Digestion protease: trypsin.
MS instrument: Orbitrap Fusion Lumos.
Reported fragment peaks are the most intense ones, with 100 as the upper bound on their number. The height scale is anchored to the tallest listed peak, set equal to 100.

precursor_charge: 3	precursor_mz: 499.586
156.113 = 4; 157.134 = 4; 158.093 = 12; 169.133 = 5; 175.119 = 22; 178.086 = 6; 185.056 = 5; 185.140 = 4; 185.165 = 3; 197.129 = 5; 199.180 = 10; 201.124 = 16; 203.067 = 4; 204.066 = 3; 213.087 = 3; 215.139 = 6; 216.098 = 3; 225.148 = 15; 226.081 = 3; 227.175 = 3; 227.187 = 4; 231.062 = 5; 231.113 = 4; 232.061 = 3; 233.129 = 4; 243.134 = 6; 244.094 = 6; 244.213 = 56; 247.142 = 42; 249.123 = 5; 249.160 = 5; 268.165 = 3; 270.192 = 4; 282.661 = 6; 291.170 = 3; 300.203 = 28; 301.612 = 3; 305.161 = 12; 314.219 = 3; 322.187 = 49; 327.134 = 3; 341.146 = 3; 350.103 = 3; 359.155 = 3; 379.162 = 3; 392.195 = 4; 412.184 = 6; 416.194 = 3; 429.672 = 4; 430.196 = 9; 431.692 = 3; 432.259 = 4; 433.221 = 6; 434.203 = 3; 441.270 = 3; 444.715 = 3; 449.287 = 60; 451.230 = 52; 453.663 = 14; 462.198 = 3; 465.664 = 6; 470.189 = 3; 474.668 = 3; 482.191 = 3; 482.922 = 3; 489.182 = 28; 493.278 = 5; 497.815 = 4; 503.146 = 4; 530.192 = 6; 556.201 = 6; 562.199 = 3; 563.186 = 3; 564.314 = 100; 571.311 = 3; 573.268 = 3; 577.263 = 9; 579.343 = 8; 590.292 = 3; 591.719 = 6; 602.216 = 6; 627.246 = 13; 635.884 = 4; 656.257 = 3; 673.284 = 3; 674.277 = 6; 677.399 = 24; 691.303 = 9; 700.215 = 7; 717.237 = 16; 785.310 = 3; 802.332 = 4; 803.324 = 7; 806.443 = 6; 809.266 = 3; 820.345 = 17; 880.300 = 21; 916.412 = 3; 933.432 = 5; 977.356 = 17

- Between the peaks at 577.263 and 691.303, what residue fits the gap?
  The match is asparagine (N): gap 114.040, residue mass 114.043.

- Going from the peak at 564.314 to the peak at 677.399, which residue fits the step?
  It works out to 113.085, which fits leucine or isoleucine (L/I) (residue mass 113.084).

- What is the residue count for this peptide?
  12 residues long.

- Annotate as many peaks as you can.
    175.119 y1 +R
  322.187 y2 +F
  451.230 y3 +E
  564.314 y4 +I
  282.661 y4^2+
  677.399 y5 +L
  806.443 y6 +E
  231.062 b2 +DD
  359.155 b3 +K
  430.196 b4 +A
  577.263 b5 +F
  691.303 b6 +N
  820.345 b7 +E
  933.432 b8 +L
  158.093 y1-NH3
  305.161 y2-NH3
  433.221 y3-H2O
  434.203 y3-NH3
  341.146 b3-H2O
  412.184 b4-H2O
  674.277 b6-NH3
  802.332 b7-H2O
  803.324 b7-NH3
  916.412 b8-NH3
  203.067 a2
  199.180 internal-LI-CO
  215.139 internal-EL-CO
  216.098 internal-NE-CO
  226.081 internal-NE-H2O
  227.175 internal-LI
  243.134 internal-EL
  244.094 internal-NE
  462.198 internal-AFNE

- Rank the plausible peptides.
  - DDKAFNELIEFR, 0.99

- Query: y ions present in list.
  y1, y2, y3, y4, y5 and y6.

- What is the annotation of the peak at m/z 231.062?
  m/z 231.062 is assigned as b2, that is, the first 2 residues (DD), charge 1+.

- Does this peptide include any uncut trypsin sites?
  After K3; 1 in total.

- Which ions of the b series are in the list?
  b2, b3, b4, b5, b6, b7 and b8.